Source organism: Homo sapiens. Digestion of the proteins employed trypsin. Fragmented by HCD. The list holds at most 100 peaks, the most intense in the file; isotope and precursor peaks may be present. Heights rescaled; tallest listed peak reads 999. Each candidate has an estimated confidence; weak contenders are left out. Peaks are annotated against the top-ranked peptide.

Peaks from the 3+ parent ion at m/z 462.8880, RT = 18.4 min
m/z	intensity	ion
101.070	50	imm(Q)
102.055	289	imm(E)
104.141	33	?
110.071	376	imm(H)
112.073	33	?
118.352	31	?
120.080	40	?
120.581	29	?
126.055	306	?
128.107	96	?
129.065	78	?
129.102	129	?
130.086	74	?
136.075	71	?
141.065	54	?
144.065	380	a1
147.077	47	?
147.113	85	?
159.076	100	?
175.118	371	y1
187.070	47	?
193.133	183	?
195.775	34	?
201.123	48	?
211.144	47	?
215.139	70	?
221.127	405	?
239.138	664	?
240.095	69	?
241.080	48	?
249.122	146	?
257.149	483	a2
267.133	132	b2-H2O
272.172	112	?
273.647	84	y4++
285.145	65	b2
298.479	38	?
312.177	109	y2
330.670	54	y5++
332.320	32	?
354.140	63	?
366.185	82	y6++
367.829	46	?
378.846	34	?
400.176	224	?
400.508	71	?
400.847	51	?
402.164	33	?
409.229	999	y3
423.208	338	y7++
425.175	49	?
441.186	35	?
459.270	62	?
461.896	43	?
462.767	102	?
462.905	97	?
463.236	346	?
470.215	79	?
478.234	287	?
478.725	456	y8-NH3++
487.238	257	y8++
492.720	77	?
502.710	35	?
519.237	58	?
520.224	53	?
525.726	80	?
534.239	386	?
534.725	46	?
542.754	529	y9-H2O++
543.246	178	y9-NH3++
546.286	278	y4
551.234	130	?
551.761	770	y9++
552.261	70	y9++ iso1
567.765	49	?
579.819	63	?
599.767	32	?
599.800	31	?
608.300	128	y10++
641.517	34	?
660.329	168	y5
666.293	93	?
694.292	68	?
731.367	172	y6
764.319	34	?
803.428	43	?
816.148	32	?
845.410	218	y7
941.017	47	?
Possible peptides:
1. (+42.01)-ELEQNANHPHR - 99%
PTMs: acetylation on the N-terminus
Chemical formula: C57H87N21O20
Calculated monoisotopic mass: 1385.6436 Da
Mass error: -1.0 ppm
Intensity explained: 53%
Taxon: Homo sapiens
Precursor neutral mass: 1385.642 Da
Order not fixed by the main ion series: none